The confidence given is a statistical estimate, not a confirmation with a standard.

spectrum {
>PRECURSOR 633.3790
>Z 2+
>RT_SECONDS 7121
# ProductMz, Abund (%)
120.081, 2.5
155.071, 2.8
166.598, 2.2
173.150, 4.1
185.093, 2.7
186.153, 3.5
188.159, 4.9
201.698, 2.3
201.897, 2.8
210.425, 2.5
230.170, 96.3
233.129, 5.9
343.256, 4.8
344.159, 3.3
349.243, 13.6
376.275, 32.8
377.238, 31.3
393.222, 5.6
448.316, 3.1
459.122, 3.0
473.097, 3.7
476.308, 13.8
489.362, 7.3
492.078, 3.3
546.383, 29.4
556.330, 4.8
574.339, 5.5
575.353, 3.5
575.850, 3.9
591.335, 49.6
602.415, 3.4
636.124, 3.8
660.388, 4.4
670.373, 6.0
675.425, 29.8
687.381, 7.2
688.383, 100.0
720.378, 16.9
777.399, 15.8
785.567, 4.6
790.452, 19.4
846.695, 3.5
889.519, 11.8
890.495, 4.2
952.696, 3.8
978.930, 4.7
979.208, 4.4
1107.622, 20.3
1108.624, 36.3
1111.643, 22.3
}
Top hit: [+229.1629]-FVDEGIK[+229.1629]
Conf.: 0.65
Runners-up: [+229.1629]-FVDEGLK[+229.1629] (0.30)
Fragment matches for the leading candidate:
- 120.081: imm F
- 230.170: cleaved tag
- 349.243: a1
- 376.275: y1
- 377.238: b1
- 448.316: a2
- 476.308: b2
- 489.362: y2
- 546.383: y3
- 591.335: b3
- 675.425: y4
- 720.378: b4
- 777.399: b5
- 790.452: y5
- 889.519: y6

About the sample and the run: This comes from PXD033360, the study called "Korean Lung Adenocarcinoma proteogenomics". Sample from Homo sapiens. The protease here was trypsin. MS2 spectra: HCD, acquired on Q Exactive.